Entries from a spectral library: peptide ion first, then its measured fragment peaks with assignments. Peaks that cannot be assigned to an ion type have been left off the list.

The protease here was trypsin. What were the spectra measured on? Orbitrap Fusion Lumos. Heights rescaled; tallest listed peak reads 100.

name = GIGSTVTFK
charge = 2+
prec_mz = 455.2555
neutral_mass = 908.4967
mz | I | label
120.080 | 34 | imm. F
127.050 | 12 | internal GS-H2O
129.102 | 25 | y1-H2O
130.086 | 13 | y1-NH3
143.118 | 100 | a2
145.061 | 5 | internal GS
147.112 | 26 | y1
171.113 | 16 | b2
173.128 | 8 | internal TV-CO
183.113 | 4 | internal TV-H2O
201.124 | 9 | internal TV
228.135 | 4 | b3
249.123 | 7 | internal TF
294.181 | 15 | y2
345.178 | 4 | internal GSTV
395.229 | 23 | y3
494.298 | 3 | y4
595.346 | 5 | y5
721.388 | 11 | y7-H2O
739.396 | 77 | y7
Conf.: almost certain

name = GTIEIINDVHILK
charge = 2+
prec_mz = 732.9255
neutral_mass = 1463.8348
mz | I | label
129.102 | 78 | y1-H2O
130.086 | 33 | y1-NH3
147.113 | 63 | y1
254.150 | 89 | b3-H2O
272.164 | 40 | b3
383.191 | 27 | b4-H2O
401.203 | 52 | b4
466.202 | 33 | internal NDVH
510.339 | 45 | y4
609.404 | 25 | y5
838.472 | 65 | y7
951.560 | 100 | y8
1064.634 | 45 | y9
1193.674 | 61 | y10
Conf.: almost certain

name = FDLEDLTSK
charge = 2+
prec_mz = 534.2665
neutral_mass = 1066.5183
mz | I | label
120.080 | 100 | imm. F
129.102 | 6 | y1-H2O
130.086 | 2 | y1-NH3
147.113 | 6 | y1
201.123 | 9 | internal DL-CO
215.139 | 7 | internal LT
216.135 | 3 | y2-H2O
229.118 | 6 | internal DL
234.145 | 18 | y2
235.108 | 41 | a2
243.133 | 6 | internal LE
245.077 | 3 | internal ED
263.103 | 39 | b2
317.182 | 2 | y3-H2O
335.193 | 30 | y3
340.150 | 2 | internal DLE-H2O
358.161 | 18 | internal DLE
376.186 | 3 | b3
430.264 | 2 | y4-H2O
448.277 | 21 | y4
471.246 | 2 | internal LEDL
473.189 | 9 | internal DLED
545.295 | 4 | y5-H2O
563.304 | 39 | y5
674.336 | 13 | y6-H2O
692.346 | 53 | y6
787.419 | 7 | y7-H2O
805.430 | 87 | y7
902.444 | 12 | y8-H2O
920.457 | 77 | y8
Conf.: almost certain

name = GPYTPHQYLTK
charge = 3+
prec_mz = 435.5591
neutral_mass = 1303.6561
mz | I | label
127.086 | 50 | a2
129.102 | 17 | y1-H2O
130.086 | 12 | y1-NH3
136.076 | 24 | imm. Y
147.113 | 18 | y1
155.081 | 23 | b2
207.124 | 5 | internal PH-CO
230.150 | 5 | y2-H2O
233.129 | 9 | internal PY-CO
235.119 | 22 | internal PH
237.123 | 24 | internal YT-CO
248.161 | 21 | y2
261.124 | 5 | internal PY
265.119 | 6 | internal YT
292.130 | 4 | internal QY
361.245 | 6 | y3
362.173 | 3 | internal PYT
363.177 | 15 | internal PHQ
405.213 | 5 | internal QYL
429.189 | 5 | internal HQY
524.307 | 13 | y4
526.242 | 11 | internal PHQY
542.273 | 7 | internal HQYL
634.355 | 5 | y5-H2O
635.341 | 12 | y5-NH3
639.325 | 12 | internal PHQYL
652.367 | 20 | y5
740.374 | 8 | internal PHQYLT
771.414 | 6 | y6-H2O
789.426 | 83 | y6
886.478 | 100 | y7
969.517 | 4 | y8-H2O
987.526 | 8 | y8
1132.578 | 7 | y9-H2O
1247.644 | 12 | y10
Conf.: almost certain